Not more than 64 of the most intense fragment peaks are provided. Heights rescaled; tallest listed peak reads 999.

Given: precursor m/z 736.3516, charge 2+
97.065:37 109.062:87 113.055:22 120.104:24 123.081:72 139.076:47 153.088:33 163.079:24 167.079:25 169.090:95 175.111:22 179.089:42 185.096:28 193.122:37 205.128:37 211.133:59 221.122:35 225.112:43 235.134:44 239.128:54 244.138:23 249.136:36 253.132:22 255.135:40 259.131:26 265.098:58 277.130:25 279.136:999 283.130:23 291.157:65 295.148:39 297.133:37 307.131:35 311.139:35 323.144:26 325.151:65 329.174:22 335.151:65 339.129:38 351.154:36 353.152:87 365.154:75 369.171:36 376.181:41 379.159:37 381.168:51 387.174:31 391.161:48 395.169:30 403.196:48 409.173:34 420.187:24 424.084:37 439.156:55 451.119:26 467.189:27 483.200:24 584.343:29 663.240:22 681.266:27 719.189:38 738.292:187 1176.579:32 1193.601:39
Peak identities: no ion series assigned
Rank 1: not identified
Neutral mass: 1470.689 Da

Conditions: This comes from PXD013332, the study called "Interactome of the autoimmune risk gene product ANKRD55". The sample under study is from Homo sapiens. Digestion enzyme: trypsin. MS2 fragmentation method: CID.